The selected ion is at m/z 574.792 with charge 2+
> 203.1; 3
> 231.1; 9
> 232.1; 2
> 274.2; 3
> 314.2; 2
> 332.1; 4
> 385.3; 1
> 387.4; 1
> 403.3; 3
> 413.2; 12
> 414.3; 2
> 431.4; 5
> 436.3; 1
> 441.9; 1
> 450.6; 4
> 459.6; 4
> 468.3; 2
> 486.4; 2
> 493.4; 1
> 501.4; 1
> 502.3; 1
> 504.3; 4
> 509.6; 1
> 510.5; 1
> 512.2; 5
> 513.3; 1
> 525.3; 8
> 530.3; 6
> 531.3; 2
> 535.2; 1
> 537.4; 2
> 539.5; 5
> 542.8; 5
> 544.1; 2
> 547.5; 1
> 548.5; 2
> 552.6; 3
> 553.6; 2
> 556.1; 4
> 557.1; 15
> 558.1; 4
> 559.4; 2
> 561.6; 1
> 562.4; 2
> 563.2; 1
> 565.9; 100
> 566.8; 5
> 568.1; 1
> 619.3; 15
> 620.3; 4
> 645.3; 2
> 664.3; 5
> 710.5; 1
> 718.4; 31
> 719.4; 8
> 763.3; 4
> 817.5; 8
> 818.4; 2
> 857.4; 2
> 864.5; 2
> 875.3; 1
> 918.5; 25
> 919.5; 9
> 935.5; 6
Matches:
1. TETVVDTEVR (prob. 99%)
Mods: none
Calculated mass: 1147.5721 Da
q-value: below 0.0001
Measured neutral mass: 1147.569 Da
What each peak is:
565.9 → parent-H2O^2
718.4 → y6
918.5 → y8
619.3 → y5
413.2 → b4-H2O
231.1 → b2
919.5 → y8 iso1
817.5 → y7
719.4 → y6 iso1
530.3 → b5
512.2 → b5-H2O
504.3 → y4
620.3 → y5 iso1
332.1 → b3
203.1 → a2
274.2 → y2
314.2 → b3-H2O
818.4 → y7 iso1
414.3 → b4-H2O iso1
531.3 → b5 iso1
513.3 → b5-H2O iso1

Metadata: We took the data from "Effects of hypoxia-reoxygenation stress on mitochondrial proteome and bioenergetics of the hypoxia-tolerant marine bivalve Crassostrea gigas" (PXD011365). Biological source: Magallana gigas. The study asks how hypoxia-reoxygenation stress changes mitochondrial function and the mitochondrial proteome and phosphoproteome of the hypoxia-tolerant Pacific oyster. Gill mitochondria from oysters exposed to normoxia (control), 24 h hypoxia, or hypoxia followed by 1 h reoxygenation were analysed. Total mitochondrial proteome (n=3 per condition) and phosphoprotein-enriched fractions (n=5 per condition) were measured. Recorded for this sample: material: gill mitochondria; extract: phosphoprotein-enriched mitochondrial proteins. Digestion enzyme: trypsin. The fragmentation method was CID. Low-resolution MS/MS; allow 0.5 m/z on fragment masses.